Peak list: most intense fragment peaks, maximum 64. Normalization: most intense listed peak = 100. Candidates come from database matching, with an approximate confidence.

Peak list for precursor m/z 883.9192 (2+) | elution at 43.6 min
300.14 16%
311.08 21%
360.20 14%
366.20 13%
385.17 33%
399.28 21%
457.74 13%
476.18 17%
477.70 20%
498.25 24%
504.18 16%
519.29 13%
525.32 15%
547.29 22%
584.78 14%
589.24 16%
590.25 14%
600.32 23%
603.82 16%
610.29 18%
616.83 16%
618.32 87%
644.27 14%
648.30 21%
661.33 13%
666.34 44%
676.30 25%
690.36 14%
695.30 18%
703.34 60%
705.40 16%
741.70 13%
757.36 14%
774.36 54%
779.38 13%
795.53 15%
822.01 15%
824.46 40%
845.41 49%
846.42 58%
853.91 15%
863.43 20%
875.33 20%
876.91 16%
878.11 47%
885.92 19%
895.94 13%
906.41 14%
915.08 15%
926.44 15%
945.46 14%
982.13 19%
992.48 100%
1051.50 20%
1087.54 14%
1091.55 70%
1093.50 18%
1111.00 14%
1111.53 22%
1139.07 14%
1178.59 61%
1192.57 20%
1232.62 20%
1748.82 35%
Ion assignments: [(360.20, "y4"), (703.34, "y7"), (774.36, "y8"), (845.41, "y9"), (992.48, "y10"), (1091.55, "y11"), (1178.59, "y12"), (476.18, "b4"), (676.30, "b6"), (757.36, "b7-H2O"), (648.30, "a6")]
Call: SLDC(cam)ISVFAADLDGAGR (prob. 0.98)
Modifications: carbamidomethylation on C4 | Chemical formula: C74H119N21O27S | Calculated monoisotopic mass: 1765.8305 Da | Precursor mass error: -3.8 ppm | Backbone bonds with an ion: 8 of 16 | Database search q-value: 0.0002 | Protein's organism: Caulobacter vibrioides | Precursor neutral mass: 1765.824 Da | Stretches of unproven order: S1-C4, D11-D13, G14-R17

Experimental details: Origin (species): Caulobacter vibrioides NA1000. Digested with trypsin. The experiment used timsTOF Pro as its mass spectrometer.